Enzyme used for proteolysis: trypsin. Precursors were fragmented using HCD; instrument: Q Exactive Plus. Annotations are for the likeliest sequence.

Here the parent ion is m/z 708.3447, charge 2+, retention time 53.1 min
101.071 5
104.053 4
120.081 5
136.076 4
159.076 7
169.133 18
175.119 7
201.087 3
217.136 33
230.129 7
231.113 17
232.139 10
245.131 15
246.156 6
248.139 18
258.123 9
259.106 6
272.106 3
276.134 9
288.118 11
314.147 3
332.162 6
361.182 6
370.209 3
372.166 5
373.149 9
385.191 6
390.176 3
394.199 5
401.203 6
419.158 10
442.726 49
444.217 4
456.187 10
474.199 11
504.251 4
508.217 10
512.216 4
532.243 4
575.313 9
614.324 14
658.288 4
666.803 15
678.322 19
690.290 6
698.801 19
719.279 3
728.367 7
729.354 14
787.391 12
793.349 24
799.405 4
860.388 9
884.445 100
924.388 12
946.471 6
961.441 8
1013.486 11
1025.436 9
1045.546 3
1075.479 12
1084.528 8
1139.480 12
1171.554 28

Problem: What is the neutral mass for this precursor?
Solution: Mass (neutral) 1414.675 Da, computed as (m/z − 1.00728) × 2.

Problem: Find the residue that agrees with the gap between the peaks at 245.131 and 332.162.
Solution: Here the gap is 87.031, a match for serine (S) with its residue mass of 87.032.

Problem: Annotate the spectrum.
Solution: 175.119 [y1 +R]; 246.156 [y2 +A]; 575.313 [y5 +VTE]; 787.391 [y7 +PD]; 394.199 [y7^2+]; 884.445 [y8 +P]; 442.726 [y8^2+]; 1013.486 [y9 +E]; 1084.528 [y10 +A]; 1171.554 [y11 +S]; 245.131 [b2 +IM]; 332.162 [b3 +S]; 532.243 [b5 +AE]; 385.191 [b4-H2O]; 217.136 [a2]; 504.251 [a5]; 159.076 [internal-SA]; 201.087 [internal-AE]; 288.118 [internal-SAE]; 401.203 [internal-VTEA]; 419.158 [internal-MSAE]; 104.053 [immonium M]

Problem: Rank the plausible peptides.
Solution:
1. IMSAEPPDVTEAR	high
Another precursor seems to contribute: QFNTMDGIM(ox)EGR (2+), giving 232.139 [y2]; 276.134 [b2]; 361.182 [y3]; 390.176 [b3]; 508.217 [y4]; 678.322 [y6]; 793.349 [y7]; 924.388 [y8]; 1025.436 [y9]; 1139.480 [y10]